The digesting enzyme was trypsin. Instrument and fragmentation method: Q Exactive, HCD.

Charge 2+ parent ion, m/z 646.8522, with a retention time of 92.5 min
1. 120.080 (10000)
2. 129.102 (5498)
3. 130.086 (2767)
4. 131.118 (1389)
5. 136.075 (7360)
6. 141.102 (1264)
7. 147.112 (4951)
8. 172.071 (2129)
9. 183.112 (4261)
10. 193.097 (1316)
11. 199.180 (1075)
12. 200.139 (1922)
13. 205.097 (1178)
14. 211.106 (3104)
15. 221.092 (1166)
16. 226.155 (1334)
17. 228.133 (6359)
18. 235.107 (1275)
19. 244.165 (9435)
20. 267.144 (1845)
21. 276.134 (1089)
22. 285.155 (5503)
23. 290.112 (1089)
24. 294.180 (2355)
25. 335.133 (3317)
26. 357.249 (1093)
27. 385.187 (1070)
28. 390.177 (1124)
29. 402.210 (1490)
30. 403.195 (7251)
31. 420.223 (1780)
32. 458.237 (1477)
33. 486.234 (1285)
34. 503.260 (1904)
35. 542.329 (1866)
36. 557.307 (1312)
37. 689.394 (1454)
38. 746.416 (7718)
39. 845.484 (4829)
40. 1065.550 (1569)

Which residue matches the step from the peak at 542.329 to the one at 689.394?
They sit 147.065 apart, and that matches phenylalanine (F) (residue mass 147.068).

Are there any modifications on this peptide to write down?
None to report.

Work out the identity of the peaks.
147.112 (y1), 244.165 (y2), 357.249 (y3), 542.329 (y5), 689.394 (y6), 746.416 (y7), 845.484 (y8), 228.133 (b2), 285.155 (b3), 129.102 (y1-H2O), 130.086 (y1-NH3), 226.155 (y2-H2O), 211.106 (b2-NH3), 267.144 (b3-H2O), 200.139 (a2), 172.071 (internal NG), 193.097 (internal GY-CO), 205.097 (internal GF), 221.092 (internal GY), 276.134 (internal GFA), 335.133 (internal NGY), 390.177 (internal GFAN), 120.080 (F immonium), 136.075 (Y immonium)

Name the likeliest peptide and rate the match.
LNGYVGFANLPK
P(correct): 0.99

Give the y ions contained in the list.
y1, y2, y3, y5, y6, y7 and y8.

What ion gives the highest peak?
The signal at m/z 120.080 corresponds to F immonium, namely the immonium ion of phenylalanine.

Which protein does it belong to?
Septin (DASC09_051710, A0AAV5QTF7, Saccharomycopsis crataegensis), residues 63 to 74.